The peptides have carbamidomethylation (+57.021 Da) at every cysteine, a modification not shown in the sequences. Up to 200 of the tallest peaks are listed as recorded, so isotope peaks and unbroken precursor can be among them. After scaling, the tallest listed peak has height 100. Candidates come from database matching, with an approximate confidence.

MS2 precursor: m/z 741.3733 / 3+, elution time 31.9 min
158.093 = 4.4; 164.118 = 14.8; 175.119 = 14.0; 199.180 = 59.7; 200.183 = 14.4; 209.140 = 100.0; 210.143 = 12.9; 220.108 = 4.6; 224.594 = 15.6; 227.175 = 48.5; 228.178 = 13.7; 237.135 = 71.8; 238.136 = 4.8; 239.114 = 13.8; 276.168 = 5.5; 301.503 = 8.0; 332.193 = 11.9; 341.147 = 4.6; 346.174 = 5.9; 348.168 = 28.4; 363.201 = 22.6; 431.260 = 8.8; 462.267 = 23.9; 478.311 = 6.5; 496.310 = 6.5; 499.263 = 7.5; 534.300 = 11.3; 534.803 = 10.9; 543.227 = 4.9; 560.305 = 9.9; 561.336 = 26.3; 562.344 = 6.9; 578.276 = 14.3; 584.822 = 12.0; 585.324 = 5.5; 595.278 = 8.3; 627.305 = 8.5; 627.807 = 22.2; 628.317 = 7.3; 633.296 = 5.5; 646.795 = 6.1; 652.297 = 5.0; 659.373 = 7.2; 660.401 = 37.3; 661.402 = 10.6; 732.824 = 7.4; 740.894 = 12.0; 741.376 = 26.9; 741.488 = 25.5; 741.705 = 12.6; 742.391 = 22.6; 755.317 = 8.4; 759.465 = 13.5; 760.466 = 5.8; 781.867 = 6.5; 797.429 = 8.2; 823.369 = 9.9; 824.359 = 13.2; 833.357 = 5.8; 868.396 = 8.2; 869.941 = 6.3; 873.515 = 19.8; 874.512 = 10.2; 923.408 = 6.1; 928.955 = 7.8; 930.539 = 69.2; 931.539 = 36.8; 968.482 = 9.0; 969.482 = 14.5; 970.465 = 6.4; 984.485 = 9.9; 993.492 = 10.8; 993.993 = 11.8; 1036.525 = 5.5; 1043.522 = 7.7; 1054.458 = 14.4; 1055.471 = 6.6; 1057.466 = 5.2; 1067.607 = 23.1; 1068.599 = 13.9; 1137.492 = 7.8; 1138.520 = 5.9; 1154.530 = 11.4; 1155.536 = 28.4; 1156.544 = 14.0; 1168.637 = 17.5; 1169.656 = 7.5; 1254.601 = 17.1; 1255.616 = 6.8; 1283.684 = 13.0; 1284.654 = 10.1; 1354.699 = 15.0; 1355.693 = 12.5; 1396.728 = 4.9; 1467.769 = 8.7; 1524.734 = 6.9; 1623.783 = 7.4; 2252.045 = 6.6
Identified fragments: y1 at 175.119 | y2 at 276.168 | y3 at 363.201 | y4 at 462.267 | y5 at 561.336 | y6 at 660.401 | y7 at 759.465 | y8 at 873.515 | y9 at 930.539 | y10 at 1067.607 | y10 2+ at 534.300 | y11 at 1168.637 | y11 2+ at 584.822 | y12 at 1283.684 | y13 at 1354.699 | y14 at 1467.769 | y17 2+ at 928.955 | y18 2+ at 993.492 | b2 at 237.135 | b5 at 595.278 | b6 at 755.317 | b7 at 868.396 | b9 at 1054.458 | b11 2+ at 646.795 | b14 2+ at 781.867 | y1-NH3 at 158.093 | y3-NH3 at 346.174 | y16-NH3 2+ at 869.941 | y18-H2O 2+ at 984.485 | b3-H2O at 348.168 | b10-H2O at 1137.492 | a2 at 209.140 | int TH at 239.114 | a2 isotope at 210.143 | b2 isotope at 238.136 | y10 2+ isotope at 534.803 | y5 isotope at 562.344 | y11 2+ isotope at 585.324 | y6 isotope at 661.402 | y7 isotope at 760.466 | y8 isotope at 874.512 | y9 isotope at 931.539 | y18 2+ isotope at 993.993 | y13 isotope at 1355.693
Best candidate: HVETQCLADTHGNVVVVSTR - 99%
Mass error: +3.2 ppm
Backbone bonds with an ion: 17 of 19
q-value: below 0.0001
Observed mass: 2221.098 Da
Order not fixed by the main ion series: H1-V2, T4-Q5
Probable co-eluting peptide: LLVGEGDHVEVGQK, charge 2, m/z 740.40; its peaks: b2 at 227.175 | y3 at 332.193 | y4 at 431.260 | y5 at 560.305 | y6 at 659.373 | y9 at 968.482

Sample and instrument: The biological material was derived from Streptomyces peucetius subsp. caesius. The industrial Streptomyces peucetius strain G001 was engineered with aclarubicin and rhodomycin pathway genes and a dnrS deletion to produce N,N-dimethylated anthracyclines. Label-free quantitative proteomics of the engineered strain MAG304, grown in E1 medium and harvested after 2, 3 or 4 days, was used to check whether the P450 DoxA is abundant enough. The peptides result from digestion with trypsin. Precursors were fragmented using HCD; instrument: Q Exactive HF.